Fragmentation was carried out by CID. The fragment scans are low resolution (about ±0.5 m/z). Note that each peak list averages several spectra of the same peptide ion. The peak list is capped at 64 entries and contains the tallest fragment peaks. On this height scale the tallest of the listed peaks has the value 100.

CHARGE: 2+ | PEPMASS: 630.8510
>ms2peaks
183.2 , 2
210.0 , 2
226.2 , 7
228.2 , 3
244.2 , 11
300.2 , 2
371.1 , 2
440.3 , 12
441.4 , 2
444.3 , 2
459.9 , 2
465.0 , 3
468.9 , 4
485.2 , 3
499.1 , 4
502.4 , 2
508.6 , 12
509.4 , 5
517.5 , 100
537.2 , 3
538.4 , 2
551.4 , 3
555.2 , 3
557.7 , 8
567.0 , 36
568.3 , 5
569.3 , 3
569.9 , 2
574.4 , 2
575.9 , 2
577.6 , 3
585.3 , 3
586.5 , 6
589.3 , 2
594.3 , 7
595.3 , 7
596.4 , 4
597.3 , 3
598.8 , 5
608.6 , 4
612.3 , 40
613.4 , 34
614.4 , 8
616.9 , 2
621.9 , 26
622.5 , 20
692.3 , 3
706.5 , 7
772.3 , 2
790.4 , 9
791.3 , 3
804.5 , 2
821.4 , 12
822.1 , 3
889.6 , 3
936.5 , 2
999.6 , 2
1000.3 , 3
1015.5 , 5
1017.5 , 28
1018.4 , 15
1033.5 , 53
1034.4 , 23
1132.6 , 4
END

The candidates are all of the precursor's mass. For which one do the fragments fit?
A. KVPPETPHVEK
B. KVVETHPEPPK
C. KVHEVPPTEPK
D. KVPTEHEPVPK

D fits best. A count of matched b and y ions gives 9 for A, 10 for B, 10 for C and 18 for D.

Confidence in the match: high
Peaks accounted for: y2-18 = 226.2 | b2 = 228.2 | y2 = 244.2 | y4 = 440.3 | y4 M+1 = 441.4 | y8^2+ = 468.9 | y9^2+ = 517.5 | y5-18 = 551.4 | b5 = 555.2 | b10^2+ or y10-18^2+ = 557.7 | y10^2+ = 567.0 | precursor-18^2+ = 621.9 | b6 = 692.3 | y6 = 706.5 | b7 = 821.4 | y8 = 936.5 | b9-18 = 999.6 | y9-18 = 1015.5 | b9 = 1017.5 | b9 M+1 = 1018.4 | y9 = 1033.5 | y9 M+1 = 1034.4 | y10 = 1132.6